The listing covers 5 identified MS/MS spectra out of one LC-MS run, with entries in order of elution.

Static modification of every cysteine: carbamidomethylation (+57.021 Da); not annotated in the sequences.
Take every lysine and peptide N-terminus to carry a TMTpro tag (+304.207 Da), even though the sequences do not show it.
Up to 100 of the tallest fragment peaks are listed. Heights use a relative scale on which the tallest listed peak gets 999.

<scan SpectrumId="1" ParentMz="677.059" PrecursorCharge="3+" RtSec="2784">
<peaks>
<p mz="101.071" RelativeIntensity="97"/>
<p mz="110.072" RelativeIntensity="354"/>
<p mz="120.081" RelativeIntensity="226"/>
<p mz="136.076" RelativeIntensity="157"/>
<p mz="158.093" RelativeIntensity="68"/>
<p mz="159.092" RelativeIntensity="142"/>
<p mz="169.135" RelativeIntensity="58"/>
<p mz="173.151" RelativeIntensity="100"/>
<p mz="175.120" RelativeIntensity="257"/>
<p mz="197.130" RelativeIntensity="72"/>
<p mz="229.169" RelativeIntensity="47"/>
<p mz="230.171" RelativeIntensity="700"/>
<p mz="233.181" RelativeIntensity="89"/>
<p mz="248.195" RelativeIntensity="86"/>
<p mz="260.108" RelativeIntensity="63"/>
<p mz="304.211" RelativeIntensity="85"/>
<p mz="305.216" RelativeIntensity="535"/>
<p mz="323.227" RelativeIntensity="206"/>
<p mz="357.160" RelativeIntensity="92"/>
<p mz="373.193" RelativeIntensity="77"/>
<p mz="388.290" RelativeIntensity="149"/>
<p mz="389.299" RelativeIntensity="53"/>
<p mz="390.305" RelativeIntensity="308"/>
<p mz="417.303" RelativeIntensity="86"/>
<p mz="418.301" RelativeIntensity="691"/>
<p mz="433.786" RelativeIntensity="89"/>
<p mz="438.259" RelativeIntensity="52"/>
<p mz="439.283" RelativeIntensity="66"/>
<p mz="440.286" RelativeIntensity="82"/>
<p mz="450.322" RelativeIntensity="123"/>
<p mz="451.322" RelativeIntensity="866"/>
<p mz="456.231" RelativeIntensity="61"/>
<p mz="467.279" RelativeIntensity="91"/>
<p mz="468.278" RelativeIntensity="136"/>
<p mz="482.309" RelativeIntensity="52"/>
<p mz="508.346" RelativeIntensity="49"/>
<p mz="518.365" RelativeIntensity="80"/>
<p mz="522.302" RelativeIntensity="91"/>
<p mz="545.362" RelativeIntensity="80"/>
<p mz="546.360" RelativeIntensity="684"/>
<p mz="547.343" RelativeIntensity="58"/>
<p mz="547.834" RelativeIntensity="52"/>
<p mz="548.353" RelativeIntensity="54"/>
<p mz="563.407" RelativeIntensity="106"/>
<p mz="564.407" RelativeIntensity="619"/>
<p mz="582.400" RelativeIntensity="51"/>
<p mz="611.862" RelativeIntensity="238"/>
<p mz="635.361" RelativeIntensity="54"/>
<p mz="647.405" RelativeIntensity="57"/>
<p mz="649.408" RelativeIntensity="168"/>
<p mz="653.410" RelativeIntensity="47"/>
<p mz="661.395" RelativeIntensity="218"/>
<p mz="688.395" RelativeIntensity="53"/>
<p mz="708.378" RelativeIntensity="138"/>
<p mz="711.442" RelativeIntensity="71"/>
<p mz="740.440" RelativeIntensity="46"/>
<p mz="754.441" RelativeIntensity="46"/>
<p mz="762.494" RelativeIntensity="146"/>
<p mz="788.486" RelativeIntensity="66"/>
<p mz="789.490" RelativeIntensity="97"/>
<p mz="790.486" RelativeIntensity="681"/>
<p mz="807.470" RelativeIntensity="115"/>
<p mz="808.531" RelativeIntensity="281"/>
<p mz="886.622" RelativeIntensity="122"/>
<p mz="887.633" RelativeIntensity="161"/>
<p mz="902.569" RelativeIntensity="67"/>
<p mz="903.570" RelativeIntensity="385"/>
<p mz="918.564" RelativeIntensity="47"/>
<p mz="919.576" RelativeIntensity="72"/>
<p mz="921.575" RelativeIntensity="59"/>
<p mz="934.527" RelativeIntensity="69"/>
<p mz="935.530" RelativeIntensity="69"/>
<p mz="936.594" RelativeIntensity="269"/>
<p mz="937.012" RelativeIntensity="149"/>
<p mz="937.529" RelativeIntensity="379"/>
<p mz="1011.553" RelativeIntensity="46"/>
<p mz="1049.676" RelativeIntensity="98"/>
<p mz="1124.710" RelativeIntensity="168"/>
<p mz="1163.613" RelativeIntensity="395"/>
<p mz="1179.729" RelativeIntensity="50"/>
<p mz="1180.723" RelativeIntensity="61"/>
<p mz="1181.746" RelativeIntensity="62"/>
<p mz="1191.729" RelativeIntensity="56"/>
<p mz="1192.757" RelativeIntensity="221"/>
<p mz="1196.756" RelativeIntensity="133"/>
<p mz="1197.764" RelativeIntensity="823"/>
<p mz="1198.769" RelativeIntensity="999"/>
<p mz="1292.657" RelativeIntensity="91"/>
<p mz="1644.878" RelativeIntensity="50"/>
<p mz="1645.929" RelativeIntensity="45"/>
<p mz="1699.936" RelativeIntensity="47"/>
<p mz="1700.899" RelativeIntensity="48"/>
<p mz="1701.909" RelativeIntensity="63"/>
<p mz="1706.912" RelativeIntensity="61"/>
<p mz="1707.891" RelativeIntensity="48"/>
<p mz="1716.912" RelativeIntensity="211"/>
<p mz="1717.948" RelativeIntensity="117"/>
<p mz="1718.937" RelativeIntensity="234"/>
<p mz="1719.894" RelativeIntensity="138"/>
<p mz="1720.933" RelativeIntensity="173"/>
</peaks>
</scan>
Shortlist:
  KEPMQVWFLSR [fairly high]
Calculated mass: 2028.1476 Da
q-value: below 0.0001
Protein: Guanylate cyclase soluble subunit beta-1 (Gucy1b1, O54865)
Residues: 596-606
Neutral mass: 2028.155 Da
What each peak is:
* 101.071 = imm Q
* 120.081 = imm F
* 158.093 = y1-NH3
* 159.092 = imm W
* 175.120 = y1
* 305.216 = whole tag
* 433.786 = b2++
* 482.309 = b3++
* 522.302 = y4
* 547.834 = b4++
* 611.862 = b5++
* 661.395 = b6++
* 708.378 = y5
* 754.441 = b7++
* 807.470 = y6
* 935.530 = y7
* 1163.613 = y9
* 1292.657 = y10

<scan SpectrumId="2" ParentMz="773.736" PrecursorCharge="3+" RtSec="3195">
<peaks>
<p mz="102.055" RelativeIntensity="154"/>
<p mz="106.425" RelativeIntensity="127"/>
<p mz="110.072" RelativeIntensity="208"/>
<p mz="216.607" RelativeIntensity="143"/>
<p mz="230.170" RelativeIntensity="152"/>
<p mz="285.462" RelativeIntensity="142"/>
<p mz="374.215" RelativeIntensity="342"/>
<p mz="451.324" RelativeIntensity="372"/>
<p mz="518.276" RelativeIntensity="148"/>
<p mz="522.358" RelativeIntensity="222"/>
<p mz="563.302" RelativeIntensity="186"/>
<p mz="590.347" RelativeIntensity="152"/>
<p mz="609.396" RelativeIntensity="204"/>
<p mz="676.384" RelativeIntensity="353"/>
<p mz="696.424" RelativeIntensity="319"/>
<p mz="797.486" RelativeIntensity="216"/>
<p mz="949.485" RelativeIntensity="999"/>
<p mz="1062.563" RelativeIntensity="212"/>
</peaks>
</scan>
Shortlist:
  EELASDLEEMATSSAK [high]
Calculated mass: 2318.1809 Da
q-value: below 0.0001
Protein: Nucleolar protein 56 (Nop56, Q9D6Z1)
Residues: 509-524
Neutral mass: 2318.186 Da
What each peak is:
* 102.055 = imm E
* 451.324 = y1
* 522.358 = y2
* 563.302 = b2
* 609.396 = y3
* 676.384 = b3
* 696.424 = y4
* 949.485 = b6
* 1062.563 = b7

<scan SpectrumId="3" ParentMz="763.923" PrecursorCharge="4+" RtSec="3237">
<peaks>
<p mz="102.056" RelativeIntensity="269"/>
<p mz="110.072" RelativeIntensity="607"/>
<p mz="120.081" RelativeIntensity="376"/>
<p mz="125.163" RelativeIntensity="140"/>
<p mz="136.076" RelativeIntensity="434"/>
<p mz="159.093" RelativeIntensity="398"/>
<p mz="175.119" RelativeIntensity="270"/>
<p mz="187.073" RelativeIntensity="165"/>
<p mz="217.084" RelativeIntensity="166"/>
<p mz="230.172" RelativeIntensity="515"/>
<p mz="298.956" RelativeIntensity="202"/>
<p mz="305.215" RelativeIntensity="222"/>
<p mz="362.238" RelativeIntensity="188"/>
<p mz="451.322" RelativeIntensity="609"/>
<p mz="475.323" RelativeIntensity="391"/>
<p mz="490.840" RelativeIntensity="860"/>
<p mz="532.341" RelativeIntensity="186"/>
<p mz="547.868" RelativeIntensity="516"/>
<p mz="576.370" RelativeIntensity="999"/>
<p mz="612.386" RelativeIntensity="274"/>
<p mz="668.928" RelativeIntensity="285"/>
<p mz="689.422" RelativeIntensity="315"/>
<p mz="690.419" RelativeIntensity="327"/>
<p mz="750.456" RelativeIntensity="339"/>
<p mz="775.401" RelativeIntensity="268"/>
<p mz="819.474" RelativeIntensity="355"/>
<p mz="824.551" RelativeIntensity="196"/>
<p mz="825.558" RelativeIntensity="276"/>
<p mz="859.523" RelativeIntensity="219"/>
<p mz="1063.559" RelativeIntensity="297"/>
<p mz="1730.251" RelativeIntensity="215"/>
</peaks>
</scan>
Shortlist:
  GITWGEDTLM(+15.99)EYLENPKK [high]
Calculated mass: 3051.6409 Da
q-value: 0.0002
Protein: Cytochrome c, somatic (Cycs, P62897)
Residues: 57-74
Neutral mass: 3051.663 Da
What each peak is:
* 102.056 = imm E
* 136.076 = imm Y
* 159.093 = imm W
* 187.073 = GE internal
* 217.084 = DT internal
* 305.215 = whole tag
* 362.238 = b1
* 451.322 = y1
* 475.323 = b2
* 490.840 = y3++
* 547.868 = y4++
* 576.370 = b3
* 612.386 = y5++
* 668.928 = y6++
* 750.456 = y7++
* 819.474 = b5

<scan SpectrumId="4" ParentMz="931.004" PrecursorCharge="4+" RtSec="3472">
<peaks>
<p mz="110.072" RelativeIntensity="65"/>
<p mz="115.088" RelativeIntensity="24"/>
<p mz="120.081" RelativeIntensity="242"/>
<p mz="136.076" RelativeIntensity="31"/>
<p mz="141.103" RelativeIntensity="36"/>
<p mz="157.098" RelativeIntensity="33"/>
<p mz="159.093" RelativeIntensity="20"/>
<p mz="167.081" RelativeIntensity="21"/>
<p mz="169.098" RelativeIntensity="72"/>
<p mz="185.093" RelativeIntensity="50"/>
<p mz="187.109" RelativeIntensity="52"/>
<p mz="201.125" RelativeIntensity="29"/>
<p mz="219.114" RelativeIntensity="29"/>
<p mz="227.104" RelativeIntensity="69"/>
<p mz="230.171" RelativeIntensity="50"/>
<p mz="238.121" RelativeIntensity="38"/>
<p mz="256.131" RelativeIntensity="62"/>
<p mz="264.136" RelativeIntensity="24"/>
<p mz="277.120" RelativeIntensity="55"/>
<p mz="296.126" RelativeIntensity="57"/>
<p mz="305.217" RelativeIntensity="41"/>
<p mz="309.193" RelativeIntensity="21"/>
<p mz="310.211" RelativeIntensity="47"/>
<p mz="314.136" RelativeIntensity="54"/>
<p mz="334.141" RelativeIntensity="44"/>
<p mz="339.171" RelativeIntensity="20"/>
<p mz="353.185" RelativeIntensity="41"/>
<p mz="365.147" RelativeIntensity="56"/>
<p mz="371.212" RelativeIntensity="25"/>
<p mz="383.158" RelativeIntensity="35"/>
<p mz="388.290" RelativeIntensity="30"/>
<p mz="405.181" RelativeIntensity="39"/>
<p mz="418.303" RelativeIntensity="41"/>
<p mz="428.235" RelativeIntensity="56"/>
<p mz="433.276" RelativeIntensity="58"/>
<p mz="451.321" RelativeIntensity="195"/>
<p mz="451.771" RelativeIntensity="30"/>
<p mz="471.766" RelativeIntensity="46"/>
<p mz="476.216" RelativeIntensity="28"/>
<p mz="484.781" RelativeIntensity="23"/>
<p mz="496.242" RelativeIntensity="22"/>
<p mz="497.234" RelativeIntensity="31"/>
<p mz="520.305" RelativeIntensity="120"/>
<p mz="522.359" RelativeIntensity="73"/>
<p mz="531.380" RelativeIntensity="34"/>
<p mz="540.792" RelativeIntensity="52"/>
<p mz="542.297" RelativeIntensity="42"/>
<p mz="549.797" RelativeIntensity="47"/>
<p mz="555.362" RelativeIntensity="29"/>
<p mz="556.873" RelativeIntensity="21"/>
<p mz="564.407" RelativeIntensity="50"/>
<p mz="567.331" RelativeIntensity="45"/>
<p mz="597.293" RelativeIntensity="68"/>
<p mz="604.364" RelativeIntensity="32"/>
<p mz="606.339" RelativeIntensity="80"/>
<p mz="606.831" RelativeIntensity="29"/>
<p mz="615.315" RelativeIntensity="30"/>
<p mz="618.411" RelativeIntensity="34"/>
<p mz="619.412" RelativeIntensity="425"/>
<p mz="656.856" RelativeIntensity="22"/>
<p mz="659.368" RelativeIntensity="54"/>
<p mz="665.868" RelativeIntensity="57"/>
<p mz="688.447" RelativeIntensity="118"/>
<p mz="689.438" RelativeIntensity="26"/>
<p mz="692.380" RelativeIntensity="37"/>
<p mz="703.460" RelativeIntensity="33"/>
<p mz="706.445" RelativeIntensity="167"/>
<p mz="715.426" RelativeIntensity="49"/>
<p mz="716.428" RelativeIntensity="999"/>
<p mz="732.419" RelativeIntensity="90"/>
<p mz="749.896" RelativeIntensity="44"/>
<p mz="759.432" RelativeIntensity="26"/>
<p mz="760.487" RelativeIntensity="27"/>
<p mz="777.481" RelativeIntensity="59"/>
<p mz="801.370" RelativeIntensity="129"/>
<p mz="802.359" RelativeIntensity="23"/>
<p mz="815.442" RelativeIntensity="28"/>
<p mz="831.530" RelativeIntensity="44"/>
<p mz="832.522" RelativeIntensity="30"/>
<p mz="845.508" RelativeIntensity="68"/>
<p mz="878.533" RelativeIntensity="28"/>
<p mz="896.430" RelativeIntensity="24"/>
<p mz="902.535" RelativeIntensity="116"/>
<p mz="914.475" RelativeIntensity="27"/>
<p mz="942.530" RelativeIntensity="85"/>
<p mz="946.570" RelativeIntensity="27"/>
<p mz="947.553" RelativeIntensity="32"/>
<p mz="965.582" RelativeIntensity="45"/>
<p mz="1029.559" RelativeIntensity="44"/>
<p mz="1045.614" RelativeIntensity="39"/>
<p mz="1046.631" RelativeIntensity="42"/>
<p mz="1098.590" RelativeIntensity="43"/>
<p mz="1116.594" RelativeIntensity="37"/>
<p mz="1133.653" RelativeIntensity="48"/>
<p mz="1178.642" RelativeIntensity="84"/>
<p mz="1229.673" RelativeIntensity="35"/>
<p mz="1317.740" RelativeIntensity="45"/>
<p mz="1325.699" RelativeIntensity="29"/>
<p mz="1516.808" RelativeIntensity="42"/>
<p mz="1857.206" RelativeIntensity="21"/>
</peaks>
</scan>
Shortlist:
  GASPVPESSLTADLLSVDAFAAPSPASTASPAK [high]
Calculated mass: 3719.9755 Da
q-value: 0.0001
Protein: Clathrin coat assembly protein AP180 (Snap91, Q61548)
Residues: 598-630
Neutral mass: 3719.987 Da
What each peak is:
* 120.081 = imm F
* 141.103 = AP-CO internal
* 157.098 = SP-CO internal
* 167.081 = SP-H2O internal
* 169.098 = AP internal
* 185.093 = SP internal
* 187.109 = SV internal
* 201.125 = SL internal
* 219.114 = AF internal
* 227.104 = PE internal
* 238.121 = ASP-H2O internal
* 256.131 = ASP internal
* 296.126 = PES-H2O internal
* 305.217 = whole tag
* 310.211 = y3++
* 314.136 = PES internal
* 334.141 = DAF internal
* 353.185 = APSP internal
* 405.181 = DAFA internal
* 433.276 = b2
* 451.321 = y1
* 520.305 = b3
* 522.359 = y2
* 567.331 = y9++
* 597.293 = PVPESS internal
* 619.412 = y3
* 659.368 = y11++
* 706.445 = y4
* 716.428 = b5
* 777.481 = y5
* 878.533 = y6
* 942.530 = b7
* 947.553 = y7-H2O
* 1029.559 = b8
* 1098.590 = b9-H2O
* 1116.594 = b9
* 1133.653 = y9
* 1229.673 = b10
* 1317.740 = y11

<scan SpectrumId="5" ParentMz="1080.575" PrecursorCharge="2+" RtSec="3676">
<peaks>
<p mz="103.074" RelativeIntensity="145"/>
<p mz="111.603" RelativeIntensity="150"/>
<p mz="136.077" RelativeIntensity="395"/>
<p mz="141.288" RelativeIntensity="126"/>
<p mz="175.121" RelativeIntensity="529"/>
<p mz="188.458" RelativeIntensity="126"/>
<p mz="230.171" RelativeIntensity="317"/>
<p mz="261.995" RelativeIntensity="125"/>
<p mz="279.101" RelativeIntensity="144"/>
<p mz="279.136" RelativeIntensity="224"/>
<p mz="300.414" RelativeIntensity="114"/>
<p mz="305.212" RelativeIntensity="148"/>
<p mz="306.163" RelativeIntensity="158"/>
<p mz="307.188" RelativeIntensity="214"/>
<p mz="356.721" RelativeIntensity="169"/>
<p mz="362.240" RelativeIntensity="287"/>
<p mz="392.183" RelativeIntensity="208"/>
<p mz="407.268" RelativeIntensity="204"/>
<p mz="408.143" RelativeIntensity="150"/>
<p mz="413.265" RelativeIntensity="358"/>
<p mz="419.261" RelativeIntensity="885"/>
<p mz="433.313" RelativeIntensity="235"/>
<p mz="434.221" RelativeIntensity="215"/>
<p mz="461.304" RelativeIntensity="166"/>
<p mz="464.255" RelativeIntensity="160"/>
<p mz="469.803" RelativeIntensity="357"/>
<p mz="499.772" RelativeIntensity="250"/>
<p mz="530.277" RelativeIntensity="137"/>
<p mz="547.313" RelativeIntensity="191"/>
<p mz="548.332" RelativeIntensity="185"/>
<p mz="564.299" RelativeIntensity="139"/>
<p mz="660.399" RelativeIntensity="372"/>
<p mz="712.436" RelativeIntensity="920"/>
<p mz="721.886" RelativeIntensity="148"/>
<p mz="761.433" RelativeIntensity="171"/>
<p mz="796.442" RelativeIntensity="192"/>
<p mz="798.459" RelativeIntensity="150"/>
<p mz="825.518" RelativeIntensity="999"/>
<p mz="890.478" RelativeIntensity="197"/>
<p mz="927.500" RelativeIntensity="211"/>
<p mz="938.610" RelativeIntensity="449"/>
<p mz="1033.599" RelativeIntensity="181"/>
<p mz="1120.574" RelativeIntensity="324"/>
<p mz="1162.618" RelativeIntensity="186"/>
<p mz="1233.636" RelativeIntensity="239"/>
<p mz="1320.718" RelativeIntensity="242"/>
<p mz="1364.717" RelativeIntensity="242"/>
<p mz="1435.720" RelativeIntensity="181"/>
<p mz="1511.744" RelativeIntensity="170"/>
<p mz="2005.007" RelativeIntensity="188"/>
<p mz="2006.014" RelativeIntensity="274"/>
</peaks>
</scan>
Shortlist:
  GVSTFMAEMLETASILR [high]
Calculated mass: 2159.1291 Da
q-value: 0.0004
Protein: DNA mismatch repair protein Msh2 (Msh2, P43247)
Residues: 721-737
Neutral mass: 2159.135 Da
What each peak is:
* 175.121 = y1
* 305.212 = whole tag
* 362.240 = b1
* 433.313 = a2
* 461.304 = b2
* 548.332 = b3
* 660.399 = y6
* 796.442 = b5
* 927.500 = b6
* 1162.618 = y10
* 1233.636 = y11
* 1364.717 = y12
* 1511.744 = y13

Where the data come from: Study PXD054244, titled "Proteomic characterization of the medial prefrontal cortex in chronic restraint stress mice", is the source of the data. Taxonomy: Mus musculus. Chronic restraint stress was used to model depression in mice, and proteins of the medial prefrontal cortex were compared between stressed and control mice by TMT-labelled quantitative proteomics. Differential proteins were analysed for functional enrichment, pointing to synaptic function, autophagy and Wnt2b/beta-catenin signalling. Sample details: material: medial prefrontal cortex. Enzymatic digestion was performed using trypsin. Acquired on Orbitrap Fusion Lumos.